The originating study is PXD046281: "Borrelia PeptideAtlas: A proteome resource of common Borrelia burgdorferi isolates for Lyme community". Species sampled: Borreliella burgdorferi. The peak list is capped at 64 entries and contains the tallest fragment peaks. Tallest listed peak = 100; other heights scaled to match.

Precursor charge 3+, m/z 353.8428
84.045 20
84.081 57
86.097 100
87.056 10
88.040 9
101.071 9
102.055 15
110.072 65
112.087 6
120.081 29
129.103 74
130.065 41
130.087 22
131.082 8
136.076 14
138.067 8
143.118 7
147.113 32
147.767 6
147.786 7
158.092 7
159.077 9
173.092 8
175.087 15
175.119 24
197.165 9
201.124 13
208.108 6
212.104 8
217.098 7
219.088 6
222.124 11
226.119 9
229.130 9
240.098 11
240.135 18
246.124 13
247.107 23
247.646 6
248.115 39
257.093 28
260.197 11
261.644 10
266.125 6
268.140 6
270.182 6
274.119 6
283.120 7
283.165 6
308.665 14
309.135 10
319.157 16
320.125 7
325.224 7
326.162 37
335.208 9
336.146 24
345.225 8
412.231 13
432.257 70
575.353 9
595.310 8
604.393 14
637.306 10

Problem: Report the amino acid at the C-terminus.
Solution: R = arginine.

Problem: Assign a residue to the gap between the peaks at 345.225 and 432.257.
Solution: Gap of 87.032 observed, consistent with residue mass 87.032 for serine (S).

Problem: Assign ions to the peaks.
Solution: 175.119 y_1 +R, 345.225 y_3 +GI, 432.257 y_4 +S, 201.124 b_2 +SI, 158.092 y_1-NH3, 86.097 Imm-L/I, 112.087 Imm-R-NH3, 120.081 Imm-F

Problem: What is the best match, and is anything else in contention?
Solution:
  SIS(+79.97)FISGIR (0.90)
  S(+79.97)ISFISGIR (0.05)
Same sequence; the site is what is uncertain.

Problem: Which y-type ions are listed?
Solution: y1, y3 and y4.

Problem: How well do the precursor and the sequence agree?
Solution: The mass error is -9.0 ppm, as the calculated m/z is 353.8460.

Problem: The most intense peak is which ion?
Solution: m/z 86.097 is labelled Imm-L/I, which refers to the immonium ion of leucine or isoleucine.